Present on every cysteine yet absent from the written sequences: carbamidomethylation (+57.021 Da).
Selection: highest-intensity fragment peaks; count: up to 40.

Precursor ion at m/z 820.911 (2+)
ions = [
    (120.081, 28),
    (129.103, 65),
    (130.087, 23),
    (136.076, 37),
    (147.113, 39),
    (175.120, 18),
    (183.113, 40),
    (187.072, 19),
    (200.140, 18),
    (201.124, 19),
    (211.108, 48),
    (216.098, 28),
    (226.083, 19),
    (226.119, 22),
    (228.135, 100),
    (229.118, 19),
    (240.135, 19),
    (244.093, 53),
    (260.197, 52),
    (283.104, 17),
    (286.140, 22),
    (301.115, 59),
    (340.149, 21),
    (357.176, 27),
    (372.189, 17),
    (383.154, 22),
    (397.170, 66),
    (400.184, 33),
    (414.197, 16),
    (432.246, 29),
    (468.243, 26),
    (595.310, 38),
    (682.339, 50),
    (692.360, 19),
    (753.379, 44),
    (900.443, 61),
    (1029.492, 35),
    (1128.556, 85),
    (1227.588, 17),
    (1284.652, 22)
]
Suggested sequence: LNEGVVEFASYGDLK [almost certain]
Modifications: none | Calculated monoisotopic mass: 1639.8094 Da | Intensity explained: 86% | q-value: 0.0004 | Protein: Serine/arginine-rich splicing factor 5 (SRSF5, Q13243) | Protein positions: 144-158 | Order taken from the database: L1-N2, G12-D13
Matched peaks: b_2 = 228.14, y_10 = 1128.56, b_4-NH3 = 397.17, y_1-H2O = 129.10, y_8 = 900.44, int NEG = 301.12, int NE = 244.09, y_2 = 260.20, y_6 = 682.34, b_2-NH3 = 211.11, y_7 = 753.38, y_1 = 147.11, y_5 = 595.31, imm. Y = 136.08, y_9 = 1029.49, int NEGV = 400.18, y_4 = 432.25, int NE-CO = 216.10, imm. F = 120.08, b_3 = 357.18, y_1-NH3 = 130.09, int EGV = 286.14, y_12 = 1284.65, b_3-NH3 = 340.15, int VE = 229.12, int NE-H2O = 226.08, int EG = 187.07, int VE-CO = 201.12, a_2 = 200.14, int NEG-H2O = 283.10, b_4 = 414.20

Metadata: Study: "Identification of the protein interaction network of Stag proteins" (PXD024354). The material is from Homo sapiens. Proteins were subjected to digestion with trypsin. What were the spectra measured on? Q Exactive. Fragments with a clear isotope pattern were recalculated as singly charged ions.